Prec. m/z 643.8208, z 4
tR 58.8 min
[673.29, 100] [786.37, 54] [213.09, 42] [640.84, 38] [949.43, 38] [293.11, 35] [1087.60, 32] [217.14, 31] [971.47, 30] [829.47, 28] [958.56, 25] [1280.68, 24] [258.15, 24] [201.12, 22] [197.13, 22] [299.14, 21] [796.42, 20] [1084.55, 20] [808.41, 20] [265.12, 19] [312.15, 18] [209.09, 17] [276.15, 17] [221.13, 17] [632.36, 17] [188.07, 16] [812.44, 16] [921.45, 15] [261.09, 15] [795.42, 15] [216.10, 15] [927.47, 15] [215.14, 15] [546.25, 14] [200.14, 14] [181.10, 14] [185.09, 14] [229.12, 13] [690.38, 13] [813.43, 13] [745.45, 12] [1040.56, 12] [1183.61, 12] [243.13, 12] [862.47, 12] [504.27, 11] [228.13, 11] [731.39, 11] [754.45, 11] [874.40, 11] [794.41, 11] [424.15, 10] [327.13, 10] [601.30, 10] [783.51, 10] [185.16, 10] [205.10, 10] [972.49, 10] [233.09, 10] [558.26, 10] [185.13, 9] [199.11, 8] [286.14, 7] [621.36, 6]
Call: TREGNDLYYEMIEGGVIKIDEK (high)
Modifications: none
Monoisotopic mass: 2571.2527 Da
Precursor mass error: +0.6 ppm
Explained intensity: 29%
Bonds covered: 10 of 21
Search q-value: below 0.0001
Protein match: ATP synthase subunit beta (atpB, B7FS46)
Position in protein: 211-232
Protein's organism: Phaeodactylum tricornutum
Neutral mass: 2571.254 Da
Ion assignments: 673.29 -> b6, 786.37 -> b7, 949.43 -> b8, 1087.60 -> y10, 958.56 -> y9, 258.15 -> y2-H2O, 276.15 -> y2, 632.36 -> y5, 745.45 -> y6, 504.27 -> y4, 424.15 -> YEM internal, 558.26 -> b5
Looks chimeric with: EPIPDVPVIYFC[+57.0215]RPTK (3+, m/z 644.34): 808.41 -> y6, 971.47 -> y7, 1084.55 -> y8, 1280.68 -> y10

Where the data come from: The material is from Phaeodactylum tricornutum. Conditions of this sample: material: cells. Peptides were generated by digestion with trypsin. Which instrument? Q Exactive Plus.